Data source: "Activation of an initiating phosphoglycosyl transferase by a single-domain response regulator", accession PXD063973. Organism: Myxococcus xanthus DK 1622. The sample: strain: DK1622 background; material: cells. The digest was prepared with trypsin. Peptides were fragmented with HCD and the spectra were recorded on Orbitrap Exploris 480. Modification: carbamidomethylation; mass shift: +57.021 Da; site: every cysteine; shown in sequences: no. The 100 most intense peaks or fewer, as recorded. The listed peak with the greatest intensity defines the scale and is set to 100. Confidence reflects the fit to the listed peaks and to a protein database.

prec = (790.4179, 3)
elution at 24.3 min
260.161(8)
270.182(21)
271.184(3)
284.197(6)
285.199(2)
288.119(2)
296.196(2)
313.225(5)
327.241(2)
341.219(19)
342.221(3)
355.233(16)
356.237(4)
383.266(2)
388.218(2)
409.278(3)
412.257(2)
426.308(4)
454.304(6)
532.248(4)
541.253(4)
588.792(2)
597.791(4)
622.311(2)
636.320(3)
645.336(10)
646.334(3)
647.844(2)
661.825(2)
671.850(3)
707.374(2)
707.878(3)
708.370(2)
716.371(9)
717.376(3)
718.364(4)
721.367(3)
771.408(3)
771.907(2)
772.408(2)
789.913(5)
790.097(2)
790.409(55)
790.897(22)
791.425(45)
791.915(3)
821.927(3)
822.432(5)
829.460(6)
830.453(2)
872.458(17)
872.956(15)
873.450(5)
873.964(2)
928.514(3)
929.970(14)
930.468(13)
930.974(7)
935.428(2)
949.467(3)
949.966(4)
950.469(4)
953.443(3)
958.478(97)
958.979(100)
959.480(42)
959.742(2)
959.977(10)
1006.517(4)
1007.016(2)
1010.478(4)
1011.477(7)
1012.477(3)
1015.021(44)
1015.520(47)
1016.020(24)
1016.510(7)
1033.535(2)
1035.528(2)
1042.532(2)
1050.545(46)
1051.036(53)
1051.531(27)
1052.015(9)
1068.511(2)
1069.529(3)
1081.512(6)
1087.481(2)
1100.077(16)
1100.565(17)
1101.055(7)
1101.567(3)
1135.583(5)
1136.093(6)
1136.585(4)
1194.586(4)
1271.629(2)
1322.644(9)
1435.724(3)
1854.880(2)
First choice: VAVALGDTTQAREEVLAGNAIDR
Chance of being right: 0.99
Next best: none in contention
Mods: none | Precursor error: -1.2 ppm | Bond coverage: 15 of 22 | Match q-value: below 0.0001 | Source protein: Alcohol dehydrogenase, iron-containing (MXAN_5629, Q1D0Q5) | Species: Myxococcus xanthus | Precursor neutral mass: 2368.232 Da | Order taken from the database: R12-E14, G18-R23
Ion assignments: 270.182 is b3, 271.184 is b3 M+1, 284.197 is internal-VAL, 285.199 is internal-VAL M+1, 313.225 is a4, 341.219 is b4, 342.221 is b4 M+1, 355.233 is internal-AVAL, 356.237 is internal-AVAL M+1, 426.308 is a5, 454.304 is b5, 645.336 is y6, 646.334 is y6 M+1, 647.844 is b13-H2O²⁺, 671.850 is y12²⁺, 707.374 is y13²⁺, 707.878 is y13²⁺ M+1, 716.371 is y7, 717.376 is y7 M+1, 721.367 is b14²⁺, 771.408 is y14²⁺, 771.907 is y14²⁺ M+1, 772.408 is y14²⁺ M+2, 821.927 is y15²⁺, 822.432 is y15²⁺ M+1, 829.460 is y8, 872.458 is y16²⁺, 872.956 is y16²⁺ M+1, 873.450 is y16²⁺ M+2, 928.514 is y9, 929.970 is y17²⁺, 930.468 is y17²⁺ M+1, 930.974 is y17²⁺ M+2, 949.467 is y18-H2O²⁺, 949.966 is y18-NH3²⁺, 950.469 is y18-NH3²⁺ M+1, 958.478 is y18²⁺, 958.979 is y18²⁺ M+1, 959.480 is y18²⁺ M+2, 959.977 is y18²⁺ M+3, 1006.517 is y19-NH3²⁺, 1007.016 is y19-NH3²⁺ M+1, 1015.021 is y19²⁺, 1015.520 is y19²⁺ M+1, 1016.020 is y19²⁺ M+2, 1050.545 is y20²⁺, 1100.077 is y21²⁺, 1135.583 is y22²⁺, 1136.093 is y22²⁺ M+1, 1136.585 is y22²⁺ M+2